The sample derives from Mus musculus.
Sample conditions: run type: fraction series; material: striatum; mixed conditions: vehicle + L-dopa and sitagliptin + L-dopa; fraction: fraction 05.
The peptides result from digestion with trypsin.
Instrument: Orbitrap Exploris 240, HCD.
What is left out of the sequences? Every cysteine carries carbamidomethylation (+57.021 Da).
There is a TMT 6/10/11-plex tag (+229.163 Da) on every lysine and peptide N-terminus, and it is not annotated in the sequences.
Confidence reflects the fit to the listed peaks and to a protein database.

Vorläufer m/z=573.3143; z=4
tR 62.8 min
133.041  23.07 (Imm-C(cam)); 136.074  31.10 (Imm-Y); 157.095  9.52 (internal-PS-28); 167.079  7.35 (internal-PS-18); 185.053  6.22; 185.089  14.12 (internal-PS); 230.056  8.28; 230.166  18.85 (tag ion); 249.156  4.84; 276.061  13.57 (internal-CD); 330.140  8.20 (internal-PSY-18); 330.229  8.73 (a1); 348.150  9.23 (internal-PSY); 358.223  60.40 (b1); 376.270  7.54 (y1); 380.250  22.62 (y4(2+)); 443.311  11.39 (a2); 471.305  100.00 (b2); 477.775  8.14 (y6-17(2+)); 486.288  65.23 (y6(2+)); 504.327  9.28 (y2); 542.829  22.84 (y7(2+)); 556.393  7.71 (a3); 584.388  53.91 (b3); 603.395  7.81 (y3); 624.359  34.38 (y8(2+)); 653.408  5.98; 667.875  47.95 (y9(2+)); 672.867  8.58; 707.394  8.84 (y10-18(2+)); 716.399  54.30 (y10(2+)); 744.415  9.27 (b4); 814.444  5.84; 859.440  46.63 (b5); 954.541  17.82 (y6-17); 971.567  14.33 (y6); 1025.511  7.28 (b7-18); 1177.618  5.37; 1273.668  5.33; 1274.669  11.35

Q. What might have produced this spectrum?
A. QLICDPSYIPDRVQK
P(correct): 0.99

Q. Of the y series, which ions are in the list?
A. y1, y2, y3, y4, y6, y7, y8, y9 and y10.

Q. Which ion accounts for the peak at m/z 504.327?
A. The ion observed at m/z 504.327 is y2. It represents the last 2 residues (QK), charge 1+.